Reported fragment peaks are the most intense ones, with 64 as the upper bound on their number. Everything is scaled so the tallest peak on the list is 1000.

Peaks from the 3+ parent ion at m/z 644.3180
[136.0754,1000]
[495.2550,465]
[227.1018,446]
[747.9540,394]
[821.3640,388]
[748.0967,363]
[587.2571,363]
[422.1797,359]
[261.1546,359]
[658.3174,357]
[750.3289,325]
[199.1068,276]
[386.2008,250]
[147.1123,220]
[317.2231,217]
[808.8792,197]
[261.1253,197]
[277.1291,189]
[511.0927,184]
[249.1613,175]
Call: [Acetyl]-HPYFYAPELLYYANK
Confidence: 90%
Modified residues: acetylation on the N-terminus
Elemental formula: C96H127N19O24
Error: +1.1 ppm
Explained intensity: 74%
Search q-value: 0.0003
Source protein: Albumin (ALB, P02769)
Organism: Bos taurus
Measured neutral mass: 1929.932 Da
Labelled peaks:
147.11  y1
261.15  y2
495.26  y4
658.32  y5
386.20  y6 2+
277.13  b2
587.26  b4
750.33  b5
821.36  b6
422.18  b3-H2O
199.11  int PE-CO
227.10  int PE
136.08  Imm-Y

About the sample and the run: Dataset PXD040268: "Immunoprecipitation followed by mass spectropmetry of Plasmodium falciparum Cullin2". The sample was sourced from Plasmodium falciparum 3D7. The sample: material: asexual blood-stage parasites (saponin-isolated); extract: anti-HA immunoprecipitate. Digestion: trypsin. Mass spectrometer: Q Exactive HF. Fragmentation method: HCD.